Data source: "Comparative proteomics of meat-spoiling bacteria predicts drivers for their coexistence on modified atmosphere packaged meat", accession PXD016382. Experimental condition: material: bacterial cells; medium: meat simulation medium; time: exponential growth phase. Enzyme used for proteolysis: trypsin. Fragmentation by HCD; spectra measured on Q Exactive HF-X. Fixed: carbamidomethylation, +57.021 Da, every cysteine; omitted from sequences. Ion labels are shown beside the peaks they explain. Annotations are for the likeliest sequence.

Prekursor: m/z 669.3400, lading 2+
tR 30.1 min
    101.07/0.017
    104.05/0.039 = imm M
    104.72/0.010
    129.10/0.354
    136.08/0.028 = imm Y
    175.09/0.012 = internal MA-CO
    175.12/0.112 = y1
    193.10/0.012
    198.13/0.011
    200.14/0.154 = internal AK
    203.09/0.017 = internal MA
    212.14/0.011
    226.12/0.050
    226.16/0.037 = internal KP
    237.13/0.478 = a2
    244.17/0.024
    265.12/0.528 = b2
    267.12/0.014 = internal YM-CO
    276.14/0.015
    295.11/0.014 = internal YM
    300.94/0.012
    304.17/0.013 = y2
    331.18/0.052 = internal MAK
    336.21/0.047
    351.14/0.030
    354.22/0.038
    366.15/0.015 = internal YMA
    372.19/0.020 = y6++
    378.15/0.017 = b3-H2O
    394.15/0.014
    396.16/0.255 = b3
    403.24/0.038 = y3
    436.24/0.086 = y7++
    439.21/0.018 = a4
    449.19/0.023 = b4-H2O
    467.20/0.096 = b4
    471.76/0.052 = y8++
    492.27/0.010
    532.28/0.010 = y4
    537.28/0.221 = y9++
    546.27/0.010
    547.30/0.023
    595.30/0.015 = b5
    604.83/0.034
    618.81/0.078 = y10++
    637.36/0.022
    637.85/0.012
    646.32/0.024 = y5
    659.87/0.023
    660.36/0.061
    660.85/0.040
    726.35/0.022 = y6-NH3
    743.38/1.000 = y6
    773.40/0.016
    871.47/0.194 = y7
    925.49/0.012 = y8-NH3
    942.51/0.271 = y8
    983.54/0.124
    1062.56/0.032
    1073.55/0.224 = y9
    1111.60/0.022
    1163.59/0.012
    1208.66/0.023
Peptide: TYMAKPNEVER (prob. 0.99)
Mods: none | Molecular formula: C57H92N16O19S | Explained intensity: 79% | Protein's organism: Carnobacterium maltaromaticum | Peptide ends: one end was not made by the enzyme